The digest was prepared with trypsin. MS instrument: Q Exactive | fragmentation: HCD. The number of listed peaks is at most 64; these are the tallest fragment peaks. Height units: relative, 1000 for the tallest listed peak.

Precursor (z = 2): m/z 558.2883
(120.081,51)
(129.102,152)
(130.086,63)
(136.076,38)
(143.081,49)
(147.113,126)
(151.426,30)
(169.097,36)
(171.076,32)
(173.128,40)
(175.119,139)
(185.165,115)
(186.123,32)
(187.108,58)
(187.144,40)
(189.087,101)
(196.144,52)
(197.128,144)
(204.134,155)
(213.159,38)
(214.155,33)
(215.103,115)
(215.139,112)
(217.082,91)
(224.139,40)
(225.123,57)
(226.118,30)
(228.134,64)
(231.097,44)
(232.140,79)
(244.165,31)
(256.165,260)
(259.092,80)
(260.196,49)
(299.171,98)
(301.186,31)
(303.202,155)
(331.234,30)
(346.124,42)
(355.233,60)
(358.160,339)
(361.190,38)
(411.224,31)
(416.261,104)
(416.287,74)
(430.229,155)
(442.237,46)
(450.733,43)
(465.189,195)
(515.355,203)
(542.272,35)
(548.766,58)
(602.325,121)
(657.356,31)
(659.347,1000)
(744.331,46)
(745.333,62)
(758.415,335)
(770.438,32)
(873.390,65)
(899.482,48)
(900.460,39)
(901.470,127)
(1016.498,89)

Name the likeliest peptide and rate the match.
VDE(+14.02)VGGEALGR - high, 90%

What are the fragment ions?
- y1, 175.119
- a2, 187.108
- b2, 215.103
- int. DE(+14.02)-CO, 231.097
- y2, 232.140
- int. DE(+14.02), 259.092
- b3, 358.160
- y4, 416.261
- y9-H2O++, 442.237
- y6, 602.325
- y7, 659.347
- y8, 758.415
- y9, 901.470
- y10, 1016.498